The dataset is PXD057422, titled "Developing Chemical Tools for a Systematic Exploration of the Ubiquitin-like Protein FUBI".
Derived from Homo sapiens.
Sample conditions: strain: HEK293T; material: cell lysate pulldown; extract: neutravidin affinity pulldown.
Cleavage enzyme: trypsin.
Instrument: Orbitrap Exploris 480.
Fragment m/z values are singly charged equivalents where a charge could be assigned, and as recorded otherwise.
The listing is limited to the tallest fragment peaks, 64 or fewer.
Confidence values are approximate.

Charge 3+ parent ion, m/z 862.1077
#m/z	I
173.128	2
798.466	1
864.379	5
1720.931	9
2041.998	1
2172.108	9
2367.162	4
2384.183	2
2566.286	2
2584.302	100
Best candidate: SLPDLGLRQENIRIN[Deamidated]GC[Carbamidomethyl]AIQC[Carbamidomethyl]R (prob. 55%)
Marked peaks:
m/z 864.379: y7
m/z 2172.108: y18
m/z 2384.183: y20
m/z 1720.931: b15
m/z 2041.998: y17-NH3
m/z 2367.162: y20-NH3
m/z 173.128: a2
m/z 2584.302: parent